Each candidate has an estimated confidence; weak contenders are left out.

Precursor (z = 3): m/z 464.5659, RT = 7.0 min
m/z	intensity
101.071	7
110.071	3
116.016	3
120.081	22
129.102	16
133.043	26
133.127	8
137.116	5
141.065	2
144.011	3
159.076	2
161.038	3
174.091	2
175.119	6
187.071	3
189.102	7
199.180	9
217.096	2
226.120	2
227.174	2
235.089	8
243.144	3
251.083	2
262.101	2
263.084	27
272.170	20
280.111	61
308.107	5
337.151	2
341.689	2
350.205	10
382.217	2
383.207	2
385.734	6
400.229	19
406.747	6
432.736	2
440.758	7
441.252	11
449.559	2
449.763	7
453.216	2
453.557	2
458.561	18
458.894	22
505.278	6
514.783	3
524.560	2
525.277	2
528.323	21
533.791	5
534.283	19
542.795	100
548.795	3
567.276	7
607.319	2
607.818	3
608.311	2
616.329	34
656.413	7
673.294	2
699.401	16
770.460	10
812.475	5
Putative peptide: C[Carbamidomethyl]FGEQNKKQPR (confidence 99%)
Formula: C58H94N20O18S
Calculated mass: 1390.6776 Da
Explained intensity: 72%
Backbone bonds with an ion: 9 of 10
Source protein: Aminoacyl tRNA synthase complex-interacting multifunctional protein 2 (AIMP2, Q13155)
Protein positions: 168-178
Taxon: Homo sapiens
Precursor neutral mass: 1390.676 Da
Peak labels:
- y9++, 542.795
- a2+, 280.111
- y10++, 616.329
- a1+, 133.043
- p-NH3+++, 458.894
- imm. F, 120.081
- y4+, 528.323
- y2+, 272.170
- y9-NH3++, 534.283
- y3+, 400.229
- p-H2O+++, 458.561
- y7-NH3++, 441.252
- y6+, 770.460
- imm. Q, 101.071
- y5+, 656.413
- y7++, 449.763
- y1+, 175.119
- y8-H2O++, 505.278
- y6++, 385.734
- y9-H2O++, 533.791
- b2+, 308.107
- int GE, 187.071
- int NK, 243.144
- y10-NH3++, 607.818
- y3-NH3+, 383.207
- int GE-CO, 159.076
- int QP, 226.120
- y3-H2O+, 382.217
- y10-H2O++, 607.319

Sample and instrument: In terms of species, the sample is from Homo sapiens. Conditions of this sample: extract: whole proteome; method: triplex SILAC (light/medium/heavy), basic reversed-phase fractionation, Q Exactive; silac mix: light lenalidomide 1 uM, medium lenalidomide 10 uM, heavy DMSO; fraction: 12. The peptides result from digestion with trypsin. Frag. method: HCD.